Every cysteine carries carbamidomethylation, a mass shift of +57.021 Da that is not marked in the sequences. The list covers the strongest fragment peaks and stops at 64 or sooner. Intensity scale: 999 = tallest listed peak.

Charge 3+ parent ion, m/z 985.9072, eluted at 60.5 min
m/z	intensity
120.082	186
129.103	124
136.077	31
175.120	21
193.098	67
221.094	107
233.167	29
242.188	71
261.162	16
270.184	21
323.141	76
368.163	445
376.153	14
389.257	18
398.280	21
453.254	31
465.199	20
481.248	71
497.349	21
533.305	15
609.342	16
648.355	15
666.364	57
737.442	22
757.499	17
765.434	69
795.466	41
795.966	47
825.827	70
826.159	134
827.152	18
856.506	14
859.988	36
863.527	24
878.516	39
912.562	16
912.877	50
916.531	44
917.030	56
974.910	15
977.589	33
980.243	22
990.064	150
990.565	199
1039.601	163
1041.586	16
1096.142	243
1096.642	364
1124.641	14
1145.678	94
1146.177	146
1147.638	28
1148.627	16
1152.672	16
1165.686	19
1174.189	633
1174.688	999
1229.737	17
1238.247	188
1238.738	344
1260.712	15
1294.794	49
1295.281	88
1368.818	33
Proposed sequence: GYFLKGVLVFLEQALIQYALRTLGSR (very strong)
Precursor error: +8.5 ppm
Protein's organism: Homo sapiens
Neutral mass: 2954.700 Da
Order taken from the database: G1-Y2, Q13-R21, T22-S25
Annotation: 175.120 [y1], 533.305 [y5], 795.466 [y14(2+)], 859.988 [y15(2+)], 916.531 [y16(2+)], 990.064 [y17(2+)], 1039.601 [y18(2+)], 1096.142 [y19(2+)], 1145.678 [y20(2+)], 1174.189 [y21(2+)], 221.094 [b2], 368.163 [b3], 481.248 [b4], 609.342 [b5], 666.364 [b6], 765.434 [b7], 878.516 [b8], 977.589 [b9], 856.506 [y8-17], 1147.638 [y10-17], 1260.712 [y11-17], 648.355 [b6-18], 193.098 [a2], 453.254 [a4], 737.442 [a7], 233.167 [int(FL-28)], 242.188 [int(LK)], 261.162 [int(FL)], 270.184 [int(GVL)], 389.257 [int(FLK)], 398.280 [int(LKGV)], 120.082 [immonium F], 136.077 [immonium Y], 795.966 [y14(2+)+i], 917.030 [y16(2+)+i], 990.565 [y17(2+)+i], 1096.642 [y19(2+)+i], 1146.177 [y20(2+)+i], 1174.688 [y21(2+)+i]

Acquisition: Material from Homo sapiens was analysed. For digestion, trypsin was used. How were the ions fragmented? By HCD.